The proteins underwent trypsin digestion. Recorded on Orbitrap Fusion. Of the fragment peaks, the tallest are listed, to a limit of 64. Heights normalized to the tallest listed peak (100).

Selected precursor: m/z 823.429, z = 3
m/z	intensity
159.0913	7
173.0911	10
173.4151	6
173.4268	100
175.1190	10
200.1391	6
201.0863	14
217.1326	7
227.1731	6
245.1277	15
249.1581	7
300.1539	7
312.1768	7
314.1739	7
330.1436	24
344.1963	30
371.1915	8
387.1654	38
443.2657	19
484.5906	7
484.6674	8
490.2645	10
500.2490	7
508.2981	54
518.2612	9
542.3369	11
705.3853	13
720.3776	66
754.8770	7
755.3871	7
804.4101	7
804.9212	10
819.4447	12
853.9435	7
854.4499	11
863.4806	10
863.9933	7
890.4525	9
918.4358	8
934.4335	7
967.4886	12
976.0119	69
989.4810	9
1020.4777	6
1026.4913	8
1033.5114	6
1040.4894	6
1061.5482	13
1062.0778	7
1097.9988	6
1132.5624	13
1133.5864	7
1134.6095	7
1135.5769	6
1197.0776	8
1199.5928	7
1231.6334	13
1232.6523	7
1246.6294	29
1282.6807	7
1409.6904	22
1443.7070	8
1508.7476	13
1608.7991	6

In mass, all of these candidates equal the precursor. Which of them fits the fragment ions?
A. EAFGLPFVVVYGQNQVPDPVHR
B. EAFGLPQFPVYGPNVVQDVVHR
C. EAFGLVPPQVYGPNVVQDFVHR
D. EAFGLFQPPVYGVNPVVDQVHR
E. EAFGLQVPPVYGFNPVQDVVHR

Best fit: A

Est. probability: 99%
Marked peaks: 173.0911 [a2] | 175.1190 [y1] | 201.0863 [b2] | 217.1326 [internal-PF-CO] | 245.1277 [internal-PF] | 312.1768 [y2] | 330.1436 [b3-H2O] | 344.1963 [internal-PFV] | 387.1654 [b4-H2O] | 443.2657 [internal-PFVV] | 490.2645 [a5] | 500.2490 [b5-H2O] | 508.2981 [y4] | 518.2612 [b5] | 542.3369 [internal-PFVVV] | 720.3776 [y6] | 754.8770 [y13(2+)] | 804.4101 [y14(2+)] | 819.4447 [y7] | 853.9435 [y15(2+)] | 854.4499 [y15(2+) isotope] | 967.4886 [y17-NH3(2+)] | 976.0119 [y17(2+)] | 1061.5482 [y9] | 1134.6095 [y20(2+)] | 1246.6294 [y11] | 1409.6904 [y12] | 1508.7476 [y13]